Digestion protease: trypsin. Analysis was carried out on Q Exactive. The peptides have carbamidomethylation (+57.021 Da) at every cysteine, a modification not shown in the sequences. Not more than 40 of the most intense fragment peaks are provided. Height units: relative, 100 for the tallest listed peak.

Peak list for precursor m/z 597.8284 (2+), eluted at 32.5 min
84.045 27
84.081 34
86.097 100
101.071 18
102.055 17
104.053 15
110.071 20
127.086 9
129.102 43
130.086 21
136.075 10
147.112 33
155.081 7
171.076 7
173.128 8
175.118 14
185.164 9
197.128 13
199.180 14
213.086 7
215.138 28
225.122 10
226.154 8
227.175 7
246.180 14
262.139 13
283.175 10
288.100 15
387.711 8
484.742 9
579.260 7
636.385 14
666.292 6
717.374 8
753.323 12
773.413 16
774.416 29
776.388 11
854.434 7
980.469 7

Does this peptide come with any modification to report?
No, none.

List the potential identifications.
ILNHVNEEVK (very strong, 99%)

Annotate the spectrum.
Imm-E-H2O (84.05), Imm-K-NH3 (84.08), Imm-L/I (86.10), Imm-E (102.06), Imm-H (110.07), y1-H2O (129.10), y1-NH3 (130.09), y1 (147.11), a2 (199.18), b2 (227.18), y2 (246.18), y8^2 (484.74), y6 (717.37), y7 (854.43)

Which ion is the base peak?
m/z 86.097 is Imm-L/I: the immonium ion of leucine or isoleucine.

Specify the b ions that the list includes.
b2.

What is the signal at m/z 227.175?
The annotation at m/z 227.175 is b2, which stands for the first 2 residues (IL), charge 1+.